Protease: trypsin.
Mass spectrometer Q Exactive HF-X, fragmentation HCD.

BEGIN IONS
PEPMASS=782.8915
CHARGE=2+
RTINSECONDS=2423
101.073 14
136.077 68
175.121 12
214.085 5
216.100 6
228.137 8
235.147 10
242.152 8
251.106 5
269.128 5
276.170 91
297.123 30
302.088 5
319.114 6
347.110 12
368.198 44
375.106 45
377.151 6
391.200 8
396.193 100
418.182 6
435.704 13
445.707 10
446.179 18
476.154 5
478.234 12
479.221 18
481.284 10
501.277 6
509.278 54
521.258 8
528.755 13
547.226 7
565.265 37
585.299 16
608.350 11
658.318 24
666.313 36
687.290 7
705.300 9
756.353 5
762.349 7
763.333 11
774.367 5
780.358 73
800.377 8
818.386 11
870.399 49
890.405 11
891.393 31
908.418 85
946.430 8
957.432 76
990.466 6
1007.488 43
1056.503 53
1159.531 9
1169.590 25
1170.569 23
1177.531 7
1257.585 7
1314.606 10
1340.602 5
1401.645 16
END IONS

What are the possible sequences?
[-17.0265]-QNAVIVSPDHGGMTR, 0.99

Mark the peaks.
Q immonium = 101.073; y1 = 175.121; a3 = 269.128; y2 = 276.170; b3 = 297.123; a4 = 368.198; b4 = 396.193; y8(2+) = 435.704; y9(2+) = 479.221; a5 = 481.284; b5 = 509.278; y5 = 521.258; y10(2+) = 528.755; y11(2+) = 585.299; b6 = 608.350; y6 = 658.318; y8 = 870.399; y9 = 957.432; y10 = 1056.503; y11 = 1169.590

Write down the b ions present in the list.
b3, b4, b5 and b6.